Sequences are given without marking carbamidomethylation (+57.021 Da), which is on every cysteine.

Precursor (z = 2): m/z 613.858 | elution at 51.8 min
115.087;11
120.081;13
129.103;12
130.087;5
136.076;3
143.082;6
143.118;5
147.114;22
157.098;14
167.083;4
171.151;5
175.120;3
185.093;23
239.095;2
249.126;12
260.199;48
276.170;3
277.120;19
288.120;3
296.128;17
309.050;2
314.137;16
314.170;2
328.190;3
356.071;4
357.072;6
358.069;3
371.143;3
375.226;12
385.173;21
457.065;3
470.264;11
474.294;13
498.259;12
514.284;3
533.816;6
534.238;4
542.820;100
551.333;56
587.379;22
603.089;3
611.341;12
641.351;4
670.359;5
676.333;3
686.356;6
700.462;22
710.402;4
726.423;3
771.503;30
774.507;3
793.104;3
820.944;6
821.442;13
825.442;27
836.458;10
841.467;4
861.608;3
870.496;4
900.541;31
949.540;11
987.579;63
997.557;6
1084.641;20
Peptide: AAPSEALLVDIK, probability 0.99
Modified residues: none
Chemical formula: C55H95N13O18
Protein match: G2 and S phase-expressed protein 1 (GTSE1, Q9NYZ3)
Species: Homo sapiens
Observed mass: 1225.701 Da
Residues the ladder does not order: none
Interpreted peaks: 147.114 (y1 +K), 260.199 (y2 +I), 375.226 (y3 +D), 474.294 (y4 +V), 587.379 (y5 +L), 700.462 (y6 +L), 771.503 (y7 +A), 900.541 (y8 +E), 987.579 (y9 +S), 1084.641 (y10 +P), 542.820 (y10 2+), 143.082 (b2 +AA), 129.103 (y1-H2O), 130.087 (y1-NH3), 533.816 (y10-H2O 2+), 115.087 (a2), 157.098 (int PS-CO), 167.083 (int PS-H2O), 185.093 (int PS), 288.120 (int SEA), 296.128 (int PSE-H2O), 314.137 (int PSE), 328.190 (int LVD), 385.173 (int APSE), 498.259 (int PSEAL), 611.341 (int PSEALL)

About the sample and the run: The sample is from Homo sapiens. Fragmentation technique: HCD.